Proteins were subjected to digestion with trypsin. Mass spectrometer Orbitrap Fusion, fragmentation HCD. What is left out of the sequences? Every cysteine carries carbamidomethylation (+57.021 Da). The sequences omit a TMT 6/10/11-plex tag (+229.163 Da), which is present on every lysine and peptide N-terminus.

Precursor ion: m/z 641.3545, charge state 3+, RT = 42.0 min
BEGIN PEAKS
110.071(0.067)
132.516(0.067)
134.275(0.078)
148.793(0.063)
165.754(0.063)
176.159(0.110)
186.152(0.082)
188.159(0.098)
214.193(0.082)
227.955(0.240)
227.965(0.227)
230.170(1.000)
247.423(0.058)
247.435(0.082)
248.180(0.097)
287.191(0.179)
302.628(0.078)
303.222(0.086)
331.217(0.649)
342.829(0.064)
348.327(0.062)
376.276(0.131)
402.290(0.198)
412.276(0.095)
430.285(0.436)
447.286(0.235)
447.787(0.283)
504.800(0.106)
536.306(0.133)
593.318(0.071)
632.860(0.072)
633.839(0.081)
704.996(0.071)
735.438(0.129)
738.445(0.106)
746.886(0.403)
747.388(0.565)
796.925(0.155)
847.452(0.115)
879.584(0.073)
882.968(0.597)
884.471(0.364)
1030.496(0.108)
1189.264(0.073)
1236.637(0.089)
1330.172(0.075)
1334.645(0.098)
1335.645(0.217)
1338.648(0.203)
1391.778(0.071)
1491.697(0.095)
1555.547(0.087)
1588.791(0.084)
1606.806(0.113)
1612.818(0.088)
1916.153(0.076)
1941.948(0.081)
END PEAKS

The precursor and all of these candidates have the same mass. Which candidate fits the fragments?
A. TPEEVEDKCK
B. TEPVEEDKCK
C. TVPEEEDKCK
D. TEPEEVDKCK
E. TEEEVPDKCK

Which one? C, TVPEEEDKCK.

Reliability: 99%
Matched peaks: 230.170 is whole tag | 303.222 is a1 | 331.217 is b1 | 376.276 is y1 | 402.290 is a2 | 412.276 is b2-H2O | 430.285 is b2 | 447.286 is y3++ | 504.800 is y4++ | 536.306 is y2 | 633.839 is y6++ | 746.886 is y8++ | 747.388 is y8++ iso1